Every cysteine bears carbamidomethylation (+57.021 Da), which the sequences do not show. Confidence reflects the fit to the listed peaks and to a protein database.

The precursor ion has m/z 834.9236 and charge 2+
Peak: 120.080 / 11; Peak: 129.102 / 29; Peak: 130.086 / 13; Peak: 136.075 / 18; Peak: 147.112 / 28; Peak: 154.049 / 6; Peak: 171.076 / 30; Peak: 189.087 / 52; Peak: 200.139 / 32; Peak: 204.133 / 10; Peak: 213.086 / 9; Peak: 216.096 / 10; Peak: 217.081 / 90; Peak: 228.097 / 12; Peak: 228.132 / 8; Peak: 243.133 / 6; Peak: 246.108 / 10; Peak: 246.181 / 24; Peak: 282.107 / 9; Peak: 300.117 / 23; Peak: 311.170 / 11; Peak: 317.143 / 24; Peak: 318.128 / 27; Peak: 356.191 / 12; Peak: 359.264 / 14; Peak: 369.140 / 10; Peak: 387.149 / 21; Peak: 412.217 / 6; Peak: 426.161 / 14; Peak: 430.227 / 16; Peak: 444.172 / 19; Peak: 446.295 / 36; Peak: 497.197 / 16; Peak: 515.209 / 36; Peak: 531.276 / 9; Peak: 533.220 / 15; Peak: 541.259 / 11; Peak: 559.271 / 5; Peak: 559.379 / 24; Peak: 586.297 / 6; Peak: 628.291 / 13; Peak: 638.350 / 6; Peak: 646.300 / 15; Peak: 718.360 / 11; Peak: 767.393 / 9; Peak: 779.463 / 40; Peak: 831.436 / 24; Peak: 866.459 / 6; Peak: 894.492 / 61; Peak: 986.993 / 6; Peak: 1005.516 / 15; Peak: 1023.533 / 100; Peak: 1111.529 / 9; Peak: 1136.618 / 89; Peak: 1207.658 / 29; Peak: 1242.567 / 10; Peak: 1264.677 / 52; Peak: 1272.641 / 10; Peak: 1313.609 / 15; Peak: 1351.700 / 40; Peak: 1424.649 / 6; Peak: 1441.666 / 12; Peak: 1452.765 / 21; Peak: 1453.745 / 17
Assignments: 129.102: y1-18, 130.086: y1-17, 136.075: Y immonium, 147.112: y1, 189.087: a2, 216.096: SGA internal, 217.081: b2, 228.097: TSG-18 internal, 243.133: LE internal, 246.108: TSG internal, 246.181: y2, 300.117: b3-18, 317.143: TSGA internal, 318.128: b3, 359.264: y3, 387.149: b4-18, 444.172: b5-18, 446.295: y4, 515.209: b6-18, 533.220: b6, 559.379: y5, 628.291: b7-18, 646.300: b7, 718.360: y14-17^2, 779.463: y7, 894.492: y8, 1005.516: y9-18, 1023.533: y9, 1136.618: y10, 1207.658: y11, 1264.677: y12, 1351.700: y13, 1452.765: y14
Possible peptides:
#1 SETSGALEDGYLSIVK: 99%
Modified residues: none; Formula: C72H117N17O28; Mass error: +4.3 ppm; Bond coverage: 13 of 15; Precursor neutral mass: 1667.833 Da; Order not fixed by the main ion series: S1-E2, G10-Y11
Looks chimeric with: NIQADEMVEFSSGLK/2 at m/z 834.40, with 228.132: b2, 356.191: b3, 638.350: y6, 767.393: y7, 866.459: y8

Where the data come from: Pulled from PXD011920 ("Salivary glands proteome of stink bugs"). Comparative proteomics of salivary glands from two phytophagous stink bugs, the invasive brown marmorated stink bug and the native southern green stink bug, to characterise salivary proteins potentially involved in plant-insect interactions. Salivary glands were dissected from mature females of each species and analysed by LC-MS/MS. Experimental condition: material: salivary glands (mature females); extract: soluble protein, trypsin digest. Cleavage enzyme: trypsin. Acquisition was done on Q Exactive Plus.